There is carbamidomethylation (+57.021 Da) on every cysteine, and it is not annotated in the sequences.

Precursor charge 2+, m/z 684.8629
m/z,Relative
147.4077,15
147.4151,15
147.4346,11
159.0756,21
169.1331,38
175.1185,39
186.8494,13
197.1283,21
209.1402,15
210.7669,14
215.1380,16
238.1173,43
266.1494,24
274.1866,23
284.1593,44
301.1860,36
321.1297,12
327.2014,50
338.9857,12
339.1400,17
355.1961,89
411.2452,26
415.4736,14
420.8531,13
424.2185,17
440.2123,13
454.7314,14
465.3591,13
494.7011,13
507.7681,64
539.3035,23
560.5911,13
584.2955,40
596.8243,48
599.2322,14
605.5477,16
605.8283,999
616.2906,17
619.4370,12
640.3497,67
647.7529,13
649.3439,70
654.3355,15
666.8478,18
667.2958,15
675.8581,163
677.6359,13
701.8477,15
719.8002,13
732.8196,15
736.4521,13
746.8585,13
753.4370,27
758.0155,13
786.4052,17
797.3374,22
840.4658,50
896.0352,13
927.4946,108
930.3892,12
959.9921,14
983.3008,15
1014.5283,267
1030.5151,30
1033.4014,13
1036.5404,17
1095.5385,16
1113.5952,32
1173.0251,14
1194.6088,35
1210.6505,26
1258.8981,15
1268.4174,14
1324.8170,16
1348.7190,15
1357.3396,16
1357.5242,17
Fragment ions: 159.0756: b2, 169.1331: int. PV-CO, 175.1185: y1, 197.1283: int. PV, 215.1380: int. LT, 238.1173: b3-H2O, 266.1494: int. SPV-H2O, 274.1866: y2, 284.1593: int. SPV, 327.2014: a4, 355.1961: b4, 411.2452: y3, 424.2185: b5-H2O, 507.7681: y9++, 539.3035: y4, 596.8243: y11-H2O++, 605.8283: y11++, 616.2906: b7, 640.3497: y5, 649.3439: y12++, 675.8581: parent-H2O++, 753.4370: y6, 840.4658: y7, 927.4946: y8, 1014.5283: y9, 1095.5385: b11, 1113.5952: y10, 1194.6088: b12, 1210.6505: y11
Candidate: ASPVSSSLTQHVR
Conf.: 0.99
Modified residues: none; Chemical formula: C57H97N19O20; Monoisotopic mass: 1367.7157 Da; Residues whose order the peaks leave open: none

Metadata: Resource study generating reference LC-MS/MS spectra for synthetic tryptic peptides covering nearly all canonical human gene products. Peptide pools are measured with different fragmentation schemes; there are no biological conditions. Pools of synthetic human tryptic peptides analysed by 1 h LC-MS/MS on an Orbitrap Fusion ETD with multiple fragmentation schemes (three HCD scans, or two ion trap plus two HCD scans). Recorded for this sample: run type: standard. Fragmentation method: HCD. Source: synthetic peptides.